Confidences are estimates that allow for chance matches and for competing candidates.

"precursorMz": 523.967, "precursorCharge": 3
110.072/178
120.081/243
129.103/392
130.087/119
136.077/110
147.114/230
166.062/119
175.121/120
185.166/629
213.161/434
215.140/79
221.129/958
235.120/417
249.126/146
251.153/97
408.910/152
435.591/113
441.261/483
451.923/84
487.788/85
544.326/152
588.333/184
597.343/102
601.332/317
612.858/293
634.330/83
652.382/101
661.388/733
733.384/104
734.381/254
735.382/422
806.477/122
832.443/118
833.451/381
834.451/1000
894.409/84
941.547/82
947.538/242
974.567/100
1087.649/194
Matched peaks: {"147.114": "y1 +K", "974.567": "y8", "487.788": "y8²⁺", "1087.649": "y9 +L", "544.326": "y9²⁺", "612.858": "y10²⁺ +H", "408.910": "y10³⁺", "661.388": "y11²⁺ +P", "441.261": "y11³⁺", "249.126": "b2 +TF", "129.103": "y1-H2O", "130.087": "y1-NH3", "652.382": "y11-H2O²⁺", "221.129": "a2", "110.072": "Imm-H", "120.081": "Imm-F"}
Proposed peptide: TFPHLVTDRDLKK [good, 90%]
Modified residues: none
Formula: C71H116N20O20
Calculated monoisotopic mass: 1568.8675 Da
Matched intensity: 44%
Source protein: 2-iminoacetate synthase (DEACI_0836, A0A8S0WLT5)
Organism: Acididesulfobacillus acetoxydans
Residues whose order the peaks leave open: T1-F2, V6-K12

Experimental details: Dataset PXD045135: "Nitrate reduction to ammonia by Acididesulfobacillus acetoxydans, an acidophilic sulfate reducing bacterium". The specimen is from Acididesulfobacillus acetoxydans. Peptides were generated by digestion with trypsin. Fragmentation by HCD; spectra measured on Orbitrap Exploris 480.